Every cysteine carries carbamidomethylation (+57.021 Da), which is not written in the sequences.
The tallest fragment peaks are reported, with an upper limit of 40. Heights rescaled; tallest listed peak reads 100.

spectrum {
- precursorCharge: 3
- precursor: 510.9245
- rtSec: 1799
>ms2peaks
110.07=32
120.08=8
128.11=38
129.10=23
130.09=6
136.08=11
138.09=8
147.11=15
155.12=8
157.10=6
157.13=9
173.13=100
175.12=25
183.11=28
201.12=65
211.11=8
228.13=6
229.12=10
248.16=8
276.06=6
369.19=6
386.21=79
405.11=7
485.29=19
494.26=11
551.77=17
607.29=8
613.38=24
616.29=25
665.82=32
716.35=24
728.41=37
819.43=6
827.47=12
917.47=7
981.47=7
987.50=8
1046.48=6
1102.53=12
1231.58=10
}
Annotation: a(2) (173.13); y(1) (175.12); b(2)-18 (183.11); b(2) (201.12); internal VE-18 (211.11); internal VE (229.12); internal DC (276.06); y(3)-17 (369.19); y(3) (386.21); internal EDC (405.11); y(4) (485.29); y(8)^2+ (494.26); y(9)^2+ (551.77); y(10)-18^2+ (607.29); y(5) (613.38); y(10)^2+ (616.29); y(11)^2+ (665.82); y(12)^2+ (716.35); y(6) (728.41); y(7) (827.47); y(8) (987.50); b(9) (1046.48); y(9) (1102.53); y(10) (1231.58)
Rank 1: VTVEDCVDKVPNR (prob. 0.99)
Formula: C63H107N19O23S | Share of listed intensity explained: 75% | Source protein: DNA-directed RNA polymerase subunit omega (rpoZ, A1B1V8) | Organism: Paracoccus denitrificans | Order taken from the database: P11-N12

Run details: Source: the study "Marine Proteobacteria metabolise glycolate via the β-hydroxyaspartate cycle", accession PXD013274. The specimen is from Paracoccus denitrificans PD1222. Sample details: strain: PD1222; material: cells; time: mid-exponential phase; extract: SDS lysate, tryptic peptides (SP3). Protease: trypsin. MS instrument: Q Exactive.